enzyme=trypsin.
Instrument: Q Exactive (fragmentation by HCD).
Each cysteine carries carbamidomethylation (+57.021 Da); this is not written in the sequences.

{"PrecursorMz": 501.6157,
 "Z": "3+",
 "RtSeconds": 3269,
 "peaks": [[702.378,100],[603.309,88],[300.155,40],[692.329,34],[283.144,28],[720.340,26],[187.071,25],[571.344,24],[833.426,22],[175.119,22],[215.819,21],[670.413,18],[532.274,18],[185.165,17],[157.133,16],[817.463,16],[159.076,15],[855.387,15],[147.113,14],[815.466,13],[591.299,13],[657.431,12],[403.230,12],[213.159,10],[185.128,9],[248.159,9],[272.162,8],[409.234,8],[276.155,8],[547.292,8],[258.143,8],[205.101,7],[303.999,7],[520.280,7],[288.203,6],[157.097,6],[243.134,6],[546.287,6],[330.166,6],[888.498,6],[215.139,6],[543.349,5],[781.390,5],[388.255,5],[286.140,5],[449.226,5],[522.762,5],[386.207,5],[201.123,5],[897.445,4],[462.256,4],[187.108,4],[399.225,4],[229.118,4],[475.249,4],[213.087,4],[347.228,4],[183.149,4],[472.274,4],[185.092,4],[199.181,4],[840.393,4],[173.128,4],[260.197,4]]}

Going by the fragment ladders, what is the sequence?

The precursor has m/z 501.6157 and charge 3+, which gives a neutral mass of 1501.825 Da.

y ladder from the C-terminus, baseline water + proton = 19.018:
y1 147.113: +128.095 = K
y2 248.159: +101.046 = T
y3 347.228: +99.069 = V
y4 462.256: +115.028 = D
y5 591.299: +129.043 = E
y6 720.340: +129.041 = E
y7 833.426: +113.086 = L/I
Going from the last y ion to the whole peptide (MH+): 669.41 = an unresolved gap

b ladder, read from the N-terminal end, beginning with a proton (1.007):
b? 472.274: +471.267 = an unresolved gap
b? 571.344: +99.070 = V
b? 670.413: +99.069 = V

These steps get as far as {471.267}VVLEEDVTK, leaving the gaps open. L is written for L/I.

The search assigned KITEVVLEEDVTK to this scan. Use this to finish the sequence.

471.267 Da is KITE, whose residues add up to 471.269.
Its calculated mass is 1501.824 Da, and the precursor gives 1501.825.

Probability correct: 99%
Ions assigned: 147.113 [y1+] | 248.159 [y2+] | 347.228 [y3+] | 462.256 [y4+] | 472.274 [b4+] | 543.349 [a5+] | 571.344 [b5+] | 591.299 [y5+] | 670.413 [b6+] | 720.340 [y6+] | 833.426 [y7+]
Looks chimeric with: DAIVAELDR (2+, m/z 501.27): 175.119 [y1+] | 187.071 [b2+] | 300.155 [b3+] | 399.225 [b4+] | 403.230 [y3+] | 532.274 [y4+] | 603.309 [y5+] | 702.378 [y6+] | 815.466 [y7+]